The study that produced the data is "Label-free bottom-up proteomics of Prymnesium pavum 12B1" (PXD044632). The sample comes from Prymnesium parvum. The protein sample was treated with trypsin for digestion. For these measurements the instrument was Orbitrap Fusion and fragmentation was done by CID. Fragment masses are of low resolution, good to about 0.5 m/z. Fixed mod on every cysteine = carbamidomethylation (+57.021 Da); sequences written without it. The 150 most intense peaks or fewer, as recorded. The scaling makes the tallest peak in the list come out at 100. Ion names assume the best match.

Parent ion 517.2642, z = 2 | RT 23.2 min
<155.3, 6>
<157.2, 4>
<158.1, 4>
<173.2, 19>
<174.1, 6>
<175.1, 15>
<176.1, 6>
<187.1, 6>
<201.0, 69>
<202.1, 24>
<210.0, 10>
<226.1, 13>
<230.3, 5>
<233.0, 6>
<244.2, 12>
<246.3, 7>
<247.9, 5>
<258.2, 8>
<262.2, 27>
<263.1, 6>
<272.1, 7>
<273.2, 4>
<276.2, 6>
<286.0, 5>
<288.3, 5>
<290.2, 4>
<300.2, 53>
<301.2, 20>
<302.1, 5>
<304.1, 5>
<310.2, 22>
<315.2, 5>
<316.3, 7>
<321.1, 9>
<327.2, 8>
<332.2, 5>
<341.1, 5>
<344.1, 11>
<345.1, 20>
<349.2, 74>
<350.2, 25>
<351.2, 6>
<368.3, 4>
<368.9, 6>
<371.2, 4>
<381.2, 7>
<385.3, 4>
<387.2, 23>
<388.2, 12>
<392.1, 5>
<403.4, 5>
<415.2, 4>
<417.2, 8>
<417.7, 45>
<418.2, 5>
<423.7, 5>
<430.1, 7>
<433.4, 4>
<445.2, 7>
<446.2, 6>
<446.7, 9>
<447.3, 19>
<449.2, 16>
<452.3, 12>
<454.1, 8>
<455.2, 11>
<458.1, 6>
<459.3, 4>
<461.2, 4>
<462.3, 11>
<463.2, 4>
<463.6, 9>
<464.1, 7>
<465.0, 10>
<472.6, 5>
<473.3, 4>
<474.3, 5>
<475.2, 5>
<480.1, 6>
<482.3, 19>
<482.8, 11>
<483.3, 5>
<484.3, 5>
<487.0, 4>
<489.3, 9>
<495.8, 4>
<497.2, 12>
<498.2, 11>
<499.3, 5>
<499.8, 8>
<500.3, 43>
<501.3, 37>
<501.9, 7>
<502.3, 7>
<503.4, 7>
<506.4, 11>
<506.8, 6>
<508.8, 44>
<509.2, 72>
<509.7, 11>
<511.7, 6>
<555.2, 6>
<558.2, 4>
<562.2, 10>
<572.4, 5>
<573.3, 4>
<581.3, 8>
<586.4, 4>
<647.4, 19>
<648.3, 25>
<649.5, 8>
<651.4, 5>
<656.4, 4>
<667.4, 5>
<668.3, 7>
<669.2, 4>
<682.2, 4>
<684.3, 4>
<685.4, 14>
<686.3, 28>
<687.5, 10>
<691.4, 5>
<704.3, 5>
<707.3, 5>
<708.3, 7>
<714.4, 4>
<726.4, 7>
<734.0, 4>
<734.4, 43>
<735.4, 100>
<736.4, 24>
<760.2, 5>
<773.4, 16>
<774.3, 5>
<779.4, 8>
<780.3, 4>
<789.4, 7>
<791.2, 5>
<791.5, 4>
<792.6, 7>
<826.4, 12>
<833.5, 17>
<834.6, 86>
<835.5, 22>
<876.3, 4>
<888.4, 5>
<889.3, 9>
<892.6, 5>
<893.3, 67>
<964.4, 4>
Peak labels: 175.1 [y1 +R] | 262.2 [y2 +S] | 349.2 [y3 +S] | 462.3 [y4 +L] | 647.4 [y6 +QG] | 734.4 [y7 +S] | 833.5 [y8 +V] | 417.7 [y8^2+] | 201.0 [b2 +AE] | 300.2 [b3 +V] | 387.2 [b4 +S] | 572.4 [b6 +QG] | 685.4 [b7 +L] | 157.2 [y1-H2O] | 244.2 [y2-H2O] | 332.2 [y3-NH3] | 497.2 [b5-H2O] | 555.2 [b6-NH3] | 667.4 [b7-H2O] | 668.3 [b7-NH3] | 173.2 [a2] | 509.2 [precursor-NH3^2+] | 350.2 [y3 M+1] | 463.2 [y4 M+1] | 669.2 [b7-NH3 M+1]
Candidate: AEVSQGLSSR
Certainty: secure
Other contenders: none
Molecular formula: C41H72N14O17
Calculated mass: 1032.5200 Da
Precursor mass error: -5.9 ppm
Cleavages seen: 7 of 9
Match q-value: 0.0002
Source protein: Plastid lipid-associated protein/fibrillin conserved domain-containing protein (AB1Y20_005559, A0AB34J4N2)
Observed mass: 1032.514 Da
Residues whose order the peaks leave open: A1-E2, Q5-G6